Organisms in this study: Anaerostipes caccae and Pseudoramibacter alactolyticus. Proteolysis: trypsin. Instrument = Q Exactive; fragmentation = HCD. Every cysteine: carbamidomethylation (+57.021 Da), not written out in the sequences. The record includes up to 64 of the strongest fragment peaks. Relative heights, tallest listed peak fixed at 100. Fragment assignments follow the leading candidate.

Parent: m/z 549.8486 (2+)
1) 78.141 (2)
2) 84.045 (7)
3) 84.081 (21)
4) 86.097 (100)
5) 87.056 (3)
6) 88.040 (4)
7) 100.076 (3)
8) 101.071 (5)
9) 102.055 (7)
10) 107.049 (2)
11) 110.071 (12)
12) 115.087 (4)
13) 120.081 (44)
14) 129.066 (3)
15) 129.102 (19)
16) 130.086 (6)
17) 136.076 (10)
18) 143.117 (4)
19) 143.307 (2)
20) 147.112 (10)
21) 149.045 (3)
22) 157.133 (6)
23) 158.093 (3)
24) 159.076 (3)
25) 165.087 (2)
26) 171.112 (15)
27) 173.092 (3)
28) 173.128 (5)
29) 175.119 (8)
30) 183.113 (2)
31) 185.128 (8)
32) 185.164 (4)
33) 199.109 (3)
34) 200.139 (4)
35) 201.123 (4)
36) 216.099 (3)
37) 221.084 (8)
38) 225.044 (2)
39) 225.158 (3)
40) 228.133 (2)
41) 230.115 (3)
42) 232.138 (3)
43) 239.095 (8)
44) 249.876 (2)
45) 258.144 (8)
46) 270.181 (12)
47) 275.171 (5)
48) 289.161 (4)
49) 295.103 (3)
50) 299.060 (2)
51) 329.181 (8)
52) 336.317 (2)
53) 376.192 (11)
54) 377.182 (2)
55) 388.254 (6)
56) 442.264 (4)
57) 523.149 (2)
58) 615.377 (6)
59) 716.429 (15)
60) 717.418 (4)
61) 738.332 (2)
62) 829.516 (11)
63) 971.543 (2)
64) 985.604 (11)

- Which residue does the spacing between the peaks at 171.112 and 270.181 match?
  The peaks are 99.069 apart, matching valine (V) with residue mass 99.068.

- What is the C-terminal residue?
  Lysine, written K.

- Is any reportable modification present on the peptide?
  No, none to report.

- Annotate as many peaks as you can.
  imm(L/I) at 86.097 | imm(K-NH3) at 84.081 | y1-H2O at 129.102 | y6 at 716.429 | b2 at 171.112 | b3 at 270.181 | y7 at 829.516 | y9 at 985.604 | y1 at 147.112 | int(ITN) at 329.181 | y2-NH3 at 258.144 | imm(Q-NH3) at 84.045 | y1-NH3 at 130.086 | y5 at 615.377 | y3 at 388.254 | y2 at 275.171 | imm(Q) at 101.071 | int(ITNL) at 442.264 | a2 at 143.117 | int(NL-CO) at 200.139 | imm(N) at 87.056 | int(TN) at 216.099 | int(NL) at 228.133

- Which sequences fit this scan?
  IGVITNLLQK
Confidence in the match: very strong